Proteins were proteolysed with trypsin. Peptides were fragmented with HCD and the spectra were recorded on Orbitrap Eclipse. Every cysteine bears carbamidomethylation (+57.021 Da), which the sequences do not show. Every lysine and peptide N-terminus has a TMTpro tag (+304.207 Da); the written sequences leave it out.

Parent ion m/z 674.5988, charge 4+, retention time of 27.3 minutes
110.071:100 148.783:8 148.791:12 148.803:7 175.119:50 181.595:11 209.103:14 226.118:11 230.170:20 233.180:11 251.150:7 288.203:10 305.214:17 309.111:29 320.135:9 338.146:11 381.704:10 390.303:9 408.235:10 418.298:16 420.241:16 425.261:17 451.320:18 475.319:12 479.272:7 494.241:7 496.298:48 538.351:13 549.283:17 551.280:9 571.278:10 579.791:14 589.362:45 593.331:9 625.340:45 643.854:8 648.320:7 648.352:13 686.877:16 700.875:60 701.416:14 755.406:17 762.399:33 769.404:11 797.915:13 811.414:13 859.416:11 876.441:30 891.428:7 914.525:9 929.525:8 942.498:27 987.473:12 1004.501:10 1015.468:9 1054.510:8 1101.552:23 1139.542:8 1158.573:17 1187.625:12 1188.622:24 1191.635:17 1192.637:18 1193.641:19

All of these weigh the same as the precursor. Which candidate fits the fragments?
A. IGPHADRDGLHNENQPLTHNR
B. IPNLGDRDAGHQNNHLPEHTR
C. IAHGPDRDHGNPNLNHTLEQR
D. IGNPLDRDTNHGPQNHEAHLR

Pick D, IGNPLDRDTNHGPQNHEAHLR. The b and y ion matches total 4 for A, 6 for B, 4 for C and 25 for D.

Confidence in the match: very high
Ions assigned: 110.071 immonium H, 175.119 y1, 209.103 int(AH), 226.118 int(PQ), 251.150 int(HL), 288.203 y2, 305.214 cleaved tag, 320.135 int(HEA-H2O), 338.146 int(HEA), 381.704 y6^2+, 390.303 a1, 408.235 y3-NH3, 418.298 b1, 425.261 y3, 475.319 b2, 479.272 y4-NH3, 494.241 y8-NH3^2+, 496.298 y4, 551.280 y9^2+, 571.278 y10-NH3^2+, 579.791 y10^2+, 589.362 b3, 593.331 b8^2+, 625.340 y5, 643.854 b9^2+, 648.320 y11^2+, 700.875 b10^2+, 762.399 y6, 769.404 b11^2+, 797.915 b12^2+, 859.416 y7-NH3, 876.441 y7, 891.428 y15^2+, 914.525 b6, 987.473 y8-NH3, 1004.501 y8, 1101.552 y9, 1139.542 y20^2+, 1158.573 y10